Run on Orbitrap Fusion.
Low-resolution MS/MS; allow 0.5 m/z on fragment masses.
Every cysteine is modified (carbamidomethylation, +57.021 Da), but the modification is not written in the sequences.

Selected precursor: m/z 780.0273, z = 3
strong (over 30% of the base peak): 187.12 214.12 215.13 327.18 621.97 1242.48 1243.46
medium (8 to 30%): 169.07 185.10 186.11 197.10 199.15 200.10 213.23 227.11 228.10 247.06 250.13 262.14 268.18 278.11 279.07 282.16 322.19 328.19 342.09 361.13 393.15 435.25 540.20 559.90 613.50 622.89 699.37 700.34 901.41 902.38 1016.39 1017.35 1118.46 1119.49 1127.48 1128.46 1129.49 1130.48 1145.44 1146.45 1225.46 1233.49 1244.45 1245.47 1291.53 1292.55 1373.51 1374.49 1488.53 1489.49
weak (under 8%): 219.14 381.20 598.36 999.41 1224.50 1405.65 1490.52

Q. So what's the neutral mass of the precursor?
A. In daltons, 2337.060, from (m/z − 1.00728) × 3.

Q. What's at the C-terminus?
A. Arginine (R)

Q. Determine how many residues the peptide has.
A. The peptide is 19 residues long.

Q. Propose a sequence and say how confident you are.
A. VNIVFNYDMPEDSDTYLHR[Label:13C(6)15N(4)]
Match probability: 0.99

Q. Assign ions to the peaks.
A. [(185.10, "y1"), (197.10, "b2-17"), (214.12, "b2"), (322.19, "y2"), (327.18, "b3"), (435.25, "y3"), (598.36, "y4"), (621.97, "y10(2+)"), (699.37, "y5"), (700.34, "y5+i"), (901.41, "y7"), (902.38, "y7+i"), (999.41, "y8-17"), (1016.39, "y8"), (1017.35, "y8+i"), (1127.48, "y9-18"), (1128.46, "y9-17"), (1145.44, "y9"), (1224.50, "y10-18"), (1225.46, "y10-17"), (1242.48, "y10"), (1243.46, "y10+i"), (1373.51, "y11"), (1488.53, "y12"), (1489.49, "y12+i")]

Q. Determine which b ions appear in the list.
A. b2 and b3.

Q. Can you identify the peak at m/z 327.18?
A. The peak at m/z 327.18 is b3: the first 3 residues (VNI), charge 1+.

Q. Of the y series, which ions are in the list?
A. y1, y2, y3, y4, y5, y7, y8, y9, y10, y11 and y12.